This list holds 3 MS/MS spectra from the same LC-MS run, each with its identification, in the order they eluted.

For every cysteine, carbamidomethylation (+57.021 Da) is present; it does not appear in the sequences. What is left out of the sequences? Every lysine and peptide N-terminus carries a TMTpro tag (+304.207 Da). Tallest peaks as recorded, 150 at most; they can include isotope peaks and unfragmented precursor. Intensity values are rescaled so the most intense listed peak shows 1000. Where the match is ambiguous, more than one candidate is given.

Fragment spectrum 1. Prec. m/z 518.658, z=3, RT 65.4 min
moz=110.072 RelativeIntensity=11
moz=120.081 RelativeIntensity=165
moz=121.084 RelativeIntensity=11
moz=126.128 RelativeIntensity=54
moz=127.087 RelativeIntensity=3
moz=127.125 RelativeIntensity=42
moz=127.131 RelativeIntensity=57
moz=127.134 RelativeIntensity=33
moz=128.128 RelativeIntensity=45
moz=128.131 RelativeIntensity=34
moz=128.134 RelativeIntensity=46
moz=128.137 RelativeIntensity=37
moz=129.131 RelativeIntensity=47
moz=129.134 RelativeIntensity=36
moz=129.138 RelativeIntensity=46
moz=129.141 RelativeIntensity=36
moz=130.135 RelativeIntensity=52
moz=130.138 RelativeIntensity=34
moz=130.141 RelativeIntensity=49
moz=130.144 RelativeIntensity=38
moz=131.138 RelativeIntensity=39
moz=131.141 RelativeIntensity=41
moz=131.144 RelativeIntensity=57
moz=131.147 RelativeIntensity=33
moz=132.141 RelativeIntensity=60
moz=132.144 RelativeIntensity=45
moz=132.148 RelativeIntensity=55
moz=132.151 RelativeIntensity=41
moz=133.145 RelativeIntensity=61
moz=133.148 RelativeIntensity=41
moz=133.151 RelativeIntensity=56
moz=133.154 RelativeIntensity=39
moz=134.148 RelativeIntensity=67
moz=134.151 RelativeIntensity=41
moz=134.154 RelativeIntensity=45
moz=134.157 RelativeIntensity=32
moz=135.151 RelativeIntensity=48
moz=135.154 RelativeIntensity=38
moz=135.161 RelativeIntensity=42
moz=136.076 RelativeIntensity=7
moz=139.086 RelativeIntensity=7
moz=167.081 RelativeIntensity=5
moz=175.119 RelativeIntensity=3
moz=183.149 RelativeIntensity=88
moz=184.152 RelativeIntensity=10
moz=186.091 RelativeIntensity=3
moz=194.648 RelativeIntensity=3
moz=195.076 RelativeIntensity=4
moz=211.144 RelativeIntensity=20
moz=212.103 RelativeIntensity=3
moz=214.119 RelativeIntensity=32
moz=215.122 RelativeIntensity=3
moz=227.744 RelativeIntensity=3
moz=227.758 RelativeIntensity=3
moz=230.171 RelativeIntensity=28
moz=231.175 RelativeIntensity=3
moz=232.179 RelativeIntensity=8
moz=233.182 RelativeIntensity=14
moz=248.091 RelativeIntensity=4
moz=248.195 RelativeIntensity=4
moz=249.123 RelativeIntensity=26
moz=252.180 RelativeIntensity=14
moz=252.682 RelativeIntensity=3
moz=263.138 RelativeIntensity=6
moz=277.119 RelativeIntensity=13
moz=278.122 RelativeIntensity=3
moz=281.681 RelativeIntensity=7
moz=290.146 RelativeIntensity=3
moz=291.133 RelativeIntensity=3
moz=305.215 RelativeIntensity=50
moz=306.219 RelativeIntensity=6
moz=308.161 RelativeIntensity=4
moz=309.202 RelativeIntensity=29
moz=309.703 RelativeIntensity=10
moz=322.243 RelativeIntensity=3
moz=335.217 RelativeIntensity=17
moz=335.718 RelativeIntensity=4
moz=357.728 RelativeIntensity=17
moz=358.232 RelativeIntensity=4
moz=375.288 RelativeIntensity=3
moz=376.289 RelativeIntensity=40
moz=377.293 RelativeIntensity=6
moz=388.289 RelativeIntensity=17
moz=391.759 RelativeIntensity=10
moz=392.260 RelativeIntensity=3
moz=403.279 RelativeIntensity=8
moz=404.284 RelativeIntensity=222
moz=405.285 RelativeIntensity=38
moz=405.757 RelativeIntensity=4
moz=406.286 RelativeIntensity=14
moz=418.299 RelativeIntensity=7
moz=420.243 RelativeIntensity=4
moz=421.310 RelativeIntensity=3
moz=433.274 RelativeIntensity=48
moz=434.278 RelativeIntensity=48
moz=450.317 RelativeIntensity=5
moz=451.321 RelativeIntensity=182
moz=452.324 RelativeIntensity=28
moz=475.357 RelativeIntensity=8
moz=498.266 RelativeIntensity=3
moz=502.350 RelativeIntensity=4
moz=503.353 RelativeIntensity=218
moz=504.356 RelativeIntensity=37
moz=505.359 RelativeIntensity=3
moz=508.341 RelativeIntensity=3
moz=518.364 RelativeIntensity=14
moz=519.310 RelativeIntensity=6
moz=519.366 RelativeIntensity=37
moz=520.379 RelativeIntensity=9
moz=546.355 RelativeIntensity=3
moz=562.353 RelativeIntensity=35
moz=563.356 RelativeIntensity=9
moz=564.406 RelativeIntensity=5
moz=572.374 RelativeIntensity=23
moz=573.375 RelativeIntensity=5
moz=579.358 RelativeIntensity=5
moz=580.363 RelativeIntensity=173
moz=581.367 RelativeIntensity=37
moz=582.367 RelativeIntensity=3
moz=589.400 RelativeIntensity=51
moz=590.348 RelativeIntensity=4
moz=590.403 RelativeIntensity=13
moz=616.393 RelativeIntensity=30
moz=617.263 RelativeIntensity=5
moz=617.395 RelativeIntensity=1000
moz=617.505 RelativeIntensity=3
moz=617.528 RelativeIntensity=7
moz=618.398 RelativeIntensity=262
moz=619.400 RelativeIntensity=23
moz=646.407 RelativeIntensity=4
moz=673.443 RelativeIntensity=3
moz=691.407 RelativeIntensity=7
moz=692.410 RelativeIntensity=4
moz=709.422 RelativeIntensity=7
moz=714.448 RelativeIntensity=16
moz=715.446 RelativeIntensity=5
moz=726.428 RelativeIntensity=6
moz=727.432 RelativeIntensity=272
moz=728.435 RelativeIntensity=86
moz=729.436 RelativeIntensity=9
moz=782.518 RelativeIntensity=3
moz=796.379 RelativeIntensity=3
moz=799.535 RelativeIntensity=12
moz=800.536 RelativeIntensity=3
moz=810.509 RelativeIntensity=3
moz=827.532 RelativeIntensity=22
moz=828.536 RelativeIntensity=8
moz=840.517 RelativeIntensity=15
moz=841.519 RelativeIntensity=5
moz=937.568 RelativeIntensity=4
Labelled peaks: 120.081 [imm(F)], 121.084 [imm(F) isotope], 126.128 [reporter ion], 127.125 [reporter ion], 127.131 [reporter ion], 127.134 [reporter ion], 128.128 [reporter ion], 128.131 [reporter ion], 128.134 [reporter ion], 128.137 [reporter ion], 129.131 [reporter ion], 129.134 [reporter ion], 129.138 [reporter ion], 129.141 [reporter ion], 130.135 [reporter ion], 130.138 [reporter ion], 130.141 [reporter ion], 130.144 [reporter ion], 131.138 [reporter ion], 131.141 [reporter ion], 131.144 [reporter ion], 131.147 [reporter ion], 132.141 [reporter ion], 132.144 [reporter ion], 132.148 [reporter ion], 132.151 [reporter ion], 133.145 [reporter ion], 133.148 [reporter ion], 133.151 [reporter ion], 133.154 [reporter ion], 134.148 [reporter ion], 134.151 [reporter ion], 134.154 [reporter ion], 134.157 [reporter ion], 135.151 [reporter ion], 135.154 [reporter ion], 135.161 [reporter ion], 183.149 [int. PL-CO], 184.152 [int. PL-CO isotope], 211.144 [int. PL], 212.103 [int. NP], 214.119 [int. VN], 215.122 [int. VN isotope], 249.123 [int. FE-CO], 277.119 [int. FE], 278.122 [int. FE isotope], 281.681 [y2-H2O++], 305.215 [intact tag], 306.219 [intact tag isotope], 376.289 [a1], 377.293 [a1 isotope], 404.284 [b1], 405.285 [b1 isotope], 406.286 [b1 2nd isotope], 451.321 [y1], 452.324 [y1 isotope], 475.357 [a2], 503.353 [b2], 504.356 [b2 isotope], 505.359 [b2 2nd isotope], 562.353 [y2-H2O], 563.356 [y2-H2O isotope], 580.363 [y2], 581.367 [y2 isotope], 582.367 [y2 2nd isotope], 589.400 [a3], 590.403 [a3 isotope], 617.395 [b3], 618.398 [b3 isotope], 619.400 [b3 2nd isotope], 709.422 [y3-H2O], 714.448 [b4], 715.446 [b4 isotope], 727.432 [y3], 728.435 [y3 isotope], 729.436 [y3 2nd isotope], 799.535 [a5], 800.536 [a5 isotope], 810.509 [b5-NH3], 827.532 [b5], 828.536 [b5 isotope], 840.517 [y4], 841.519 [y4 isotope], 937.568 [y5]
Best candidate: VVNPLFEK 99%
Elemental formula: C61[13C]14H122N12[15N]4O18; Cleavages seen: 7 of 7; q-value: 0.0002; Protein match: Large ribosomal subunit protein eL8 (RPL7A, P62424); Measured neutral mass: 1552.952 Da

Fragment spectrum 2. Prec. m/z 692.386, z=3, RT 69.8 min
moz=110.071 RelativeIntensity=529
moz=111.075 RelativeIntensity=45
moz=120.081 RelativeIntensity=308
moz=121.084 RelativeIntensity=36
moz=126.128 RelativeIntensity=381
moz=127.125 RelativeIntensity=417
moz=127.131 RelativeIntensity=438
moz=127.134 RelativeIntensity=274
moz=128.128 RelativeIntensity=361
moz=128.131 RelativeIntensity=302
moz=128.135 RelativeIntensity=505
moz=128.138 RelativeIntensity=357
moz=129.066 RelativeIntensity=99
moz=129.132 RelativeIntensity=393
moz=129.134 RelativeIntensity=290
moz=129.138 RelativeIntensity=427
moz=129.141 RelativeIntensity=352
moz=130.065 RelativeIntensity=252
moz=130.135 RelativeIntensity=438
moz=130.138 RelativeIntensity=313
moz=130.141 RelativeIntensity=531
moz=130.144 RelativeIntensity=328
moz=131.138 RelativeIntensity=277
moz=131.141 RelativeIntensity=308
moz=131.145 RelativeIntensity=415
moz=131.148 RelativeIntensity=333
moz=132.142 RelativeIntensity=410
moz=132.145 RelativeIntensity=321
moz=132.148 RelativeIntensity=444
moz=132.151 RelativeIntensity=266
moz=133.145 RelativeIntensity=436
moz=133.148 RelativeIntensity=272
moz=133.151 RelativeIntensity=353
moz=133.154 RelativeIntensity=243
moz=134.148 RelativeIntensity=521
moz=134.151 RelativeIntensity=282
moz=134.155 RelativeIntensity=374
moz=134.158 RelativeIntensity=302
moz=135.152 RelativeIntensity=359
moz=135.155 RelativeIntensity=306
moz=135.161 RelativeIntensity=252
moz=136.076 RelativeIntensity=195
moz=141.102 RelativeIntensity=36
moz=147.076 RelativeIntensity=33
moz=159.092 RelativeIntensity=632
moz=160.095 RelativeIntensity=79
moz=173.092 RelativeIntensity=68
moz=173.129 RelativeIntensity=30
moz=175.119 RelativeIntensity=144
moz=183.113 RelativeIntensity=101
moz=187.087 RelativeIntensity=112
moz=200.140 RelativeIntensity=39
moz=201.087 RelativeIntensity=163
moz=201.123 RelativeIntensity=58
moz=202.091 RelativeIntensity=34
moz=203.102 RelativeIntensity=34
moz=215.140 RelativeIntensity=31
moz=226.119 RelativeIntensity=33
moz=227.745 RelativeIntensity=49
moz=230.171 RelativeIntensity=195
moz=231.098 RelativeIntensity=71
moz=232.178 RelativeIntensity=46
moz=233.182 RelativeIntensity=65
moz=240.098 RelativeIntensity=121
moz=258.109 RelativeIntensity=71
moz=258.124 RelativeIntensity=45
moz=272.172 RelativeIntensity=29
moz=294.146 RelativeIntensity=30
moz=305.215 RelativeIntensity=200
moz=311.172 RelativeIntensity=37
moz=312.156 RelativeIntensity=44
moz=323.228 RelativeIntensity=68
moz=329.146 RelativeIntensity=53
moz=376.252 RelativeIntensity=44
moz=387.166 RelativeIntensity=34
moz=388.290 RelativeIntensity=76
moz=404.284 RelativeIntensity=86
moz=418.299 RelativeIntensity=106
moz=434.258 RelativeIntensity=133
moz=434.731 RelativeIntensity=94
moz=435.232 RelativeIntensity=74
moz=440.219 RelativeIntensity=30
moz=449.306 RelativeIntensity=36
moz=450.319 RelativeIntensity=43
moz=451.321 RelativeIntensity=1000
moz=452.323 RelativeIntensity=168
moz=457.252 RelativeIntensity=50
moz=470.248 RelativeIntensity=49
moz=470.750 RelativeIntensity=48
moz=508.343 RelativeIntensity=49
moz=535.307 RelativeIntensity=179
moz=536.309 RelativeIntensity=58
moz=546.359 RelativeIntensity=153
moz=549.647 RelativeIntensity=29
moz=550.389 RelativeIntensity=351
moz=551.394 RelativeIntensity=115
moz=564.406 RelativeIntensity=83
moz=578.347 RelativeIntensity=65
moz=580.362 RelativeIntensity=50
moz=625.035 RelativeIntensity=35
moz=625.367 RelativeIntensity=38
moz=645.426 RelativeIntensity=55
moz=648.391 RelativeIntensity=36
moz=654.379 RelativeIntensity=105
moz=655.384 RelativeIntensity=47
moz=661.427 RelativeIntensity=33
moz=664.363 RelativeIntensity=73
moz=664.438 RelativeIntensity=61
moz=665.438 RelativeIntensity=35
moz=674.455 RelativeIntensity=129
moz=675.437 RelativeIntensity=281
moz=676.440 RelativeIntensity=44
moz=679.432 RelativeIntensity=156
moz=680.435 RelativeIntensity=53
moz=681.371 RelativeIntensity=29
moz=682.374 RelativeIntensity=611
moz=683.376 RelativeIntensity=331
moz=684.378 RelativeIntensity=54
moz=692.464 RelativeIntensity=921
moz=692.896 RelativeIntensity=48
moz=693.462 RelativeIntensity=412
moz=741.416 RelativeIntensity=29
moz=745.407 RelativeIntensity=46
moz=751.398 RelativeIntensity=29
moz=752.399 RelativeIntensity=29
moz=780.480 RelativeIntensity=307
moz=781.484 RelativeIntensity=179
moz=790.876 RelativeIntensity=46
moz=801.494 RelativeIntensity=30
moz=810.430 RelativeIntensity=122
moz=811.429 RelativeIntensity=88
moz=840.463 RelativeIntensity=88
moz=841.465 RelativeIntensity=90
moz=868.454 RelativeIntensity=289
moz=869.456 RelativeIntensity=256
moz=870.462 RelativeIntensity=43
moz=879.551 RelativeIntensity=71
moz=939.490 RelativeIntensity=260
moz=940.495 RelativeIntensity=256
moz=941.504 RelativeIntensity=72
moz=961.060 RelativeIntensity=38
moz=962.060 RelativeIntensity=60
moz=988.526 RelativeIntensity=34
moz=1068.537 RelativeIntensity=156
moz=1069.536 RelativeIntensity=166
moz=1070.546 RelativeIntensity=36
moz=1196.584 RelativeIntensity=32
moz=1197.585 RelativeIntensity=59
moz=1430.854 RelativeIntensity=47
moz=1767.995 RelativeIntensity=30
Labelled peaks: 120.081 [imm(F)], 121.084 [imm(F) isotope], 126.128 [reporter ion], 127.125 [reporter ion], 127.131 [reporter ion], 127.134 [reporter ion], 128.128 [reporter ion], 128.131 [reporter ion], 128.135 [reporter ion], 128.138 [reporter ion], 129.132 [reporter ion], 129.134 [reporter ion], 129.138 [reporter ion], 129.141 [reporter ion], 130.135 [reporter ion], 130.138 [reporter ion], 130.141 [reporter ion], 130.144 [reporter ion], 131.138 [reporter ion], 131.141 [reporter ion], 131.145 [reporter ion], 131.148 [reporter ion], 132.142 [reporter ion], 132.145 [reporter ion], 132.148 [reporter ion], 132.151 [reporter ion], 133.145 [reporter ion], 133.148 [reporter ion], 133.151 [reporter ion], 133.154 [reporter ion], 134.148 [reporter ion], 134.151 [reporter ion], 134.155 [reporter ion], 134.158 [reporter ion], 135.152 [reporter ion], 135.155 [reporter ion], 135.161 [reporter ion], 159.092 [imm(W)], 160.095 [imm(W) isotope], 173.092 [int. AE-CO], 173.129 [int. VT-CO], 183.113 [int. VT-H2O], 201.087 [int. AE], 201.123 [int. VT], 202.091 [int. AE isotope], 203.102 [int. TE-CO], 231.098 [int. TE], 240.098 [int. EQ-H2O], 258.109 [int. EQ], 258.124 [int. WA], 305.215 [intact tag], 329.146 [int. AEQ], 387.166 [int. WAE], 434.258 [b1], 451.321 [y1], 452.323 [y1 isotope], 535.307 [b2], 536.309 [b2 isotope], 550.389 [y2], 551.394 [y2 isotope], 654.379 [a3], 655.384 [a3 isotope], 661.427 [y3-H2O], 664.363 [b3-H2O], 679.432 [y3], 680.435 [y3 isotope], 682.374 [b3], 683.376 [b3 isotope], 684.378 [b3 2nd isotope], 780.480 [y4], 781.484 [y4 isotope], 840.463 [a4], 841.465 [a4 isotope], 868.454 [b4], 869.456 [b4 isotope], 870.462 [b4 2nd isotope], 879.551 [y5], 939.490 [b5], 940.495 [b5 isotope], 941.504 [b5 2nd isotope], 1068.537 [b6], 1069.536 [b6 isotope], 1070.546 [b6 2nd isotope], 1196.584 [b7]
Best candidate: ETFWAEQVTEVK 99%
Elemental formula: C83[13C]14H149N17[15N]4O28; Cleavages seen: 11 of 11; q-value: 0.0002; Protein match: Nesprin-2 (SYNE2, Q8WXH0); Measured neutral mass: 2074.136 Da

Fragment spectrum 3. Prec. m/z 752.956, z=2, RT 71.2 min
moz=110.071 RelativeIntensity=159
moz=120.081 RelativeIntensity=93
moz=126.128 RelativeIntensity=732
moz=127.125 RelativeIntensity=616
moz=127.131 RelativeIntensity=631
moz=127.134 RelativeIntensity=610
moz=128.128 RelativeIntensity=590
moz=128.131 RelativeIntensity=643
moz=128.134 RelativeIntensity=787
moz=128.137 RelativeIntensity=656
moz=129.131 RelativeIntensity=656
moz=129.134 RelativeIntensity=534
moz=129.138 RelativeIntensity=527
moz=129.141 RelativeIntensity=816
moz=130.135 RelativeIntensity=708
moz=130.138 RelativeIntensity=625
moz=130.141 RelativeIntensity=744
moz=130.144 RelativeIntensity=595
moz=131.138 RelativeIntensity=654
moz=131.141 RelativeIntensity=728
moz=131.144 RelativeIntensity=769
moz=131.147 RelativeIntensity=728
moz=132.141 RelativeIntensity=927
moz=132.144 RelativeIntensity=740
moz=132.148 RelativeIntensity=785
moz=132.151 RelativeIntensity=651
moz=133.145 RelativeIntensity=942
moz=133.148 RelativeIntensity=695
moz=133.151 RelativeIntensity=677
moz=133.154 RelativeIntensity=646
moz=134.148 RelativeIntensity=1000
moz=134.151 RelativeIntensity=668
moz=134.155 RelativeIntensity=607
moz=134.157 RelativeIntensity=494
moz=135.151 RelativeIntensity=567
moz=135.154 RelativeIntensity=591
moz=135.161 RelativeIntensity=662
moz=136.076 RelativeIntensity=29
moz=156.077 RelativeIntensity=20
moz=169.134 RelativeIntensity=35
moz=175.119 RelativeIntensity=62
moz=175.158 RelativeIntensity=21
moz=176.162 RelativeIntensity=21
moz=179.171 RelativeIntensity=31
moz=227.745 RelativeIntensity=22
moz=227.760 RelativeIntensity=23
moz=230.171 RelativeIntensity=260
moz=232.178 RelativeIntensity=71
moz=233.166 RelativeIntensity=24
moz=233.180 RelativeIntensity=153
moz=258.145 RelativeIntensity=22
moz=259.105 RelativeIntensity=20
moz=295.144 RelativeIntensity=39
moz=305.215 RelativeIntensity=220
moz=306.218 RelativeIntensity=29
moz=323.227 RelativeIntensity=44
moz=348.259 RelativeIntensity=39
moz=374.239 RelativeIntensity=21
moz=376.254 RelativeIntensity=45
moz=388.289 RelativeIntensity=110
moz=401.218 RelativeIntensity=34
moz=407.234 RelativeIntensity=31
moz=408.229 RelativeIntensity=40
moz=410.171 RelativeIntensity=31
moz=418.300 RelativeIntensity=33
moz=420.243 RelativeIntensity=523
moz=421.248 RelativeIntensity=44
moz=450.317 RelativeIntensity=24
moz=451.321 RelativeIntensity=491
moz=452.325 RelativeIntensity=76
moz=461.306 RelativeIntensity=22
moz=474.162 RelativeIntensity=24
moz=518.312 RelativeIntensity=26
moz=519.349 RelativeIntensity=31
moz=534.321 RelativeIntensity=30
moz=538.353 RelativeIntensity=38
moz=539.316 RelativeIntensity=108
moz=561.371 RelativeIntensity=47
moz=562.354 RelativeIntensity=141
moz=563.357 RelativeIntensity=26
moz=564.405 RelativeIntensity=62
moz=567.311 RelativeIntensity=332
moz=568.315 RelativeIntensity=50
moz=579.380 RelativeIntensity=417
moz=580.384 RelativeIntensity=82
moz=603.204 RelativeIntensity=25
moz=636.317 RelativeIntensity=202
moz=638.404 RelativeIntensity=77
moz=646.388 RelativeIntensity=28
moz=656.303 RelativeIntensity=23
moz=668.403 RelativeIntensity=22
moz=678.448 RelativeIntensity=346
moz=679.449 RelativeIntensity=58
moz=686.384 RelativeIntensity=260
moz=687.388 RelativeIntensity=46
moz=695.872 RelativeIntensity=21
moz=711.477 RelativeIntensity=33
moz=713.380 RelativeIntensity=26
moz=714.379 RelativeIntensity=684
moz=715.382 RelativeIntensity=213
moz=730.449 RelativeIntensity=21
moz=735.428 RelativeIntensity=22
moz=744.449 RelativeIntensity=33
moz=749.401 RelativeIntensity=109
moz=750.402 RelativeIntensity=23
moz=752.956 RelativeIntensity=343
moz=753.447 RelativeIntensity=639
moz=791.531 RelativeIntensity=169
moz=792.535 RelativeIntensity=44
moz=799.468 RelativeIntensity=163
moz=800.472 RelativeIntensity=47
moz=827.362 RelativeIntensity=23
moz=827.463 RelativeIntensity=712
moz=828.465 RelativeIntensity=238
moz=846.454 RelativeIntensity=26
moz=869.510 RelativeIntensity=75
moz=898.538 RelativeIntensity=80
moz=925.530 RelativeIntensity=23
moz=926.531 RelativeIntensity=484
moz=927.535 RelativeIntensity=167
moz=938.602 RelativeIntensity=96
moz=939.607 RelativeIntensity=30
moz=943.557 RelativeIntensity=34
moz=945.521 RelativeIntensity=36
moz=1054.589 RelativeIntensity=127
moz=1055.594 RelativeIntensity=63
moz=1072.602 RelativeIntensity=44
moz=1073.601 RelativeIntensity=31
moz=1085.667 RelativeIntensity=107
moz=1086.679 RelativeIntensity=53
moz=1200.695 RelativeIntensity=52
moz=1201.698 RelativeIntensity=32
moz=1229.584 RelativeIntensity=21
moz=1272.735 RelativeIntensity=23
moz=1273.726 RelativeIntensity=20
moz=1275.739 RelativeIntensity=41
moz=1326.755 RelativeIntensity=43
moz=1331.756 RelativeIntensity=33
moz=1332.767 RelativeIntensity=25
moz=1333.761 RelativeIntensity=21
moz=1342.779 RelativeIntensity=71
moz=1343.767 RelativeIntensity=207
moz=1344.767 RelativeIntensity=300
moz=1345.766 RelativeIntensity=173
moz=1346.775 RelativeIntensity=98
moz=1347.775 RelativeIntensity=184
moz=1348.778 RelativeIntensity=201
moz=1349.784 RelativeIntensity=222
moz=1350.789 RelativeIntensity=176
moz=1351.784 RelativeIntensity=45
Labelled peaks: 120.081 [imm(F)], 126.128 [reporter ion], 127.125 [reporter ion], 127.131 [reporter ion], 127.134 [reporter ion], 128.128 [reporter ion], 128.131 [reporter ion], 128.134 [reporter ion], 128.137 [reporter ion], 129.131 [reporter ion], 129.134 [reporter ion], 129.138 [reporter ion], 129.141 [reporter ion], 130.135 [reporter ion], 130.138 [reporter ion], 130.141 [reporter ion], 130.144 [reporter ion], 131.138 [reporter ion], 131.141 [reporter ion], 131.144 [reporter ion], 131.147 [reporter ion], 132.141 [reporter ion], 132.144 [reporter ion], 132.148 [reporter ion], 132.151 [reporter ion], 133.145 [reporter ion], 133.148 [reporter ion], 133.151 [reporter ion], 133.154 [reporter ion], 134.148 [reporter ion], 134.151 [reporter ion], 134.155 [reporter ion], 134.157 [reporter ion], 135.151 [reporter ion], 135.154 [reporter ion], 135.161 [reporter ion], 295.144 [int. FF], 305.215 [intact tag], 306.218 [intact tag isotope], 408.229 [int. FFL], 420.243 [b1], 421.248 [b1 isotope], 451.321 [y1], 452.325 [y1 isotope], 539.316 [a2], 561.371 [y2-H2O], 562.354 [y2-NH3], 563.357 [y2-NH3 isotope], 567.311 [b2], 568.315 [b2 isotope], 579.380 [y2], 580.384 [y2 isotope], 678.448 [y3], 679.449 [y3 isotope], 686.384 [a3], 687.388 [a3 isotope], 714.379 [b3], 715.382 [b3 isotope], 744.449 [p-NH3++], 752.956 [p++], 791.531 [y4], 792.535 [y4 isotope], 799.468 [a4], 800.472 [a4 isotope], 827.463 [b4], 828.465 [b4 isotope], 898.538 [a5], 926.531 [b5], 927.535 [b5 isotope], 938.602 [y5], 939.607 [y5 isotope], 1054.589 [b6], 1055.594 [b6 isotope], 1085.667 [y6], 1086.679 [y6 isotope]
Best candidate: DFFLVQK 99%
Elemental formula: C60[13C]14H115N11[15N]4O17; Cleavages seen: 6 of 6; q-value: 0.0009; Protein match: Mitotic deacetylase-associated SANT domain protein (MIDEAS, Q6PJG2); Measured neutral mass: 1503.897 Da

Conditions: Organism: Homo sapiens. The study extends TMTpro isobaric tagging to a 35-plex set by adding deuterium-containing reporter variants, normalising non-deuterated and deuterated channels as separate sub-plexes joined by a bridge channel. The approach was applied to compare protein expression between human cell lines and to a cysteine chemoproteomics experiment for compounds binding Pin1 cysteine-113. Conditions of this sample: material: cells. Digested with trypsin. Frag. method: HCD.